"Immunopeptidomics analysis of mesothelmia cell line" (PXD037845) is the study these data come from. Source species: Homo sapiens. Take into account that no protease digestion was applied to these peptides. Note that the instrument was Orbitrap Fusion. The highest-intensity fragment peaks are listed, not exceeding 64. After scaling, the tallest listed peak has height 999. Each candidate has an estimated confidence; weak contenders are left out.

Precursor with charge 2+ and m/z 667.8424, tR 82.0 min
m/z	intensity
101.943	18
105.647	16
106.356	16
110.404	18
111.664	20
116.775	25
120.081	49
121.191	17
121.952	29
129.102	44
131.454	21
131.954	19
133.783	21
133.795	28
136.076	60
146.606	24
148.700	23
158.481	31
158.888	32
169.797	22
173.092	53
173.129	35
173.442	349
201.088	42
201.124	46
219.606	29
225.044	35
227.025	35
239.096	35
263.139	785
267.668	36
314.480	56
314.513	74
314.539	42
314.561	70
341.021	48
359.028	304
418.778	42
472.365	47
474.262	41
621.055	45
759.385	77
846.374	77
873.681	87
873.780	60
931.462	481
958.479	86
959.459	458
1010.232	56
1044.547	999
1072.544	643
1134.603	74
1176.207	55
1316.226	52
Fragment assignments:
y_2	263.14
y_9	1134.60
b_2	201.09
b_7	846.37
b_8	959.46
b_9	1072.54
a_2	173.09
a_8	931.46
a_9	1044.55
immonium F	120.08
immonium Y	136.08
Leading candidate: AEYDRPNLLPF - 0.90
Mods: none; Molecular formula: C62H91N15O18; Calculated monoisotopic mass: 1333.6667 Da; Error: +2.7 ppm; Backbone bonds with an ion: 4 of 10; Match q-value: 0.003; Measured neutral mass: 1333.670 Da